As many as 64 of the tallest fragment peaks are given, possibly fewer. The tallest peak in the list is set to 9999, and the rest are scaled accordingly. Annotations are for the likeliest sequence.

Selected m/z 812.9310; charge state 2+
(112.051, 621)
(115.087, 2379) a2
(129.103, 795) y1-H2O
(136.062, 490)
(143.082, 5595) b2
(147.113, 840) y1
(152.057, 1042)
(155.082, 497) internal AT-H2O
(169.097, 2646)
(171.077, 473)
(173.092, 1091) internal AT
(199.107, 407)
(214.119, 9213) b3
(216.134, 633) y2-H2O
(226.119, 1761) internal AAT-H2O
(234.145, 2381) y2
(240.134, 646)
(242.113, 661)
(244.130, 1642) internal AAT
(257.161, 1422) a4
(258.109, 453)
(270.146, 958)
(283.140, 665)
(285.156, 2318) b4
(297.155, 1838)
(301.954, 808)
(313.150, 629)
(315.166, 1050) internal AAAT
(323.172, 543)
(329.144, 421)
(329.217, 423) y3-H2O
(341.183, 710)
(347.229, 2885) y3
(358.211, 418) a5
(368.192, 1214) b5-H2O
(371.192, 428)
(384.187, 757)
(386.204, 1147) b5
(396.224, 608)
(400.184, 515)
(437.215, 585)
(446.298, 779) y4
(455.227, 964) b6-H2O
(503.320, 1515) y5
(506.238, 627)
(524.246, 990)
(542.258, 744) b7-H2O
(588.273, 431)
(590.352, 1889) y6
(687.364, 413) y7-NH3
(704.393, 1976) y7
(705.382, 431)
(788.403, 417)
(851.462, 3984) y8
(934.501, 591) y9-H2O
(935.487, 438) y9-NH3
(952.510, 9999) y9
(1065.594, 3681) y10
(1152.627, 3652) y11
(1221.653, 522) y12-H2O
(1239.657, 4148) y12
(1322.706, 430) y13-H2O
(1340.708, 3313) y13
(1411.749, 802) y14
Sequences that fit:
1. AAAATSSITFNSGVLSK: high, 99%
PTMs: none; Elemental formula: C70H117N19O25; Precursor mass error: +0.4 ppm; Share of listed intensity explained: 80%; Bonds covered: 15 of 16; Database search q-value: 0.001

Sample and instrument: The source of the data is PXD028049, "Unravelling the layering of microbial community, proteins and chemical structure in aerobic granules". Recorded for this sample: organism: microbial community (aerobic granular sludge); extract: cation exchange resin layer extraction, protein. The proteins had been digested by trypsin. What were the spectra measured on? Q Exactive HF.